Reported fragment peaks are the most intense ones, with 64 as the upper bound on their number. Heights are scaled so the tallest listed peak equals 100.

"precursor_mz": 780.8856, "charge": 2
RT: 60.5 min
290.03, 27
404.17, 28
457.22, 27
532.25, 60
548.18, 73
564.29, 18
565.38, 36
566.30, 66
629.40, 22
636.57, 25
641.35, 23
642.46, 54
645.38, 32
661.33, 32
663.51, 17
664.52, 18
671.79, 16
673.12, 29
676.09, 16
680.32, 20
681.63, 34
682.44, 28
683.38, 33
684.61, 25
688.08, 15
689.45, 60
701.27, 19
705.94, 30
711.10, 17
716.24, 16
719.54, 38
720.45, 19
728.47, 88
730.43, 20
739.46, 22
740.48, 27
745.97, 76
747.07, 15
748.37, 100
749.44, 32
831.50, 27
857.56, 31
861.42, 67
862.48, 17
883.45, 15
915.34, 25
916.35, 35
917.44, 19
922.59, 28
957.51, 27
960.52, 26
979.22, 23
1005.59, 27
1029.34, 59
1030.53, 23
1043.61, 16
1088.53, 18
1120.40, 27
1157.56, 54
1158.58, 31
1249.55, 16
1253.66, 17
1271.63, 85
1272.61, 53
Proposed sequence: VVIEDC[Propionamide]GELKNPSS
Match confidence: high
Lower-ranked matches: none
Calculated mass: 1559.7501 Da
Precursor mass error: +4.2 ppm
Matched intensity: 34%
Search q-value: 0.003
Observed mass: 1559.757 Da
Order not shown by the fragments: V1-I3, G7-E8, P12-S13
Ion assignments:
290.03  y3
404.17  y4
532.25  y5
645.38  y6
831.50  y8
1005.59  y9
1120.40  y10
1249.55  y11
730.43  b6
916.35  b8
1029.34  b9
1157.56  b10
1271.63  b11
728.47  b13²⁺
1253.66  b11-H2O
917.44  b8 iso1
1030.53  b9 iso1
1158.58  b10 iso1
1272.61  b11 iso1

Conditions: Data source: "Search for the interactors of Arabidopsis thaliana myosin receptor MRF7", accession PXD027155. Taxonomy: Arabidopsis thaliana. Experimental condition: strain: Col-0; material: whole seedlings; genotype: overexpression of GFP-ΔMRF7 (lacking DUF593); treatment: GFP-Trap pull-down; time: 2 weeks; medium: half-strength MS agar; extract: GFP-Trap co-immunoprecipitate, in-gel trypsin digest. Proteins were proteolysed with trypsin. Which instrument and fragmentation? LTQ Orbitrap Velos and CID. Fragment tolerance: 0.5 m/z.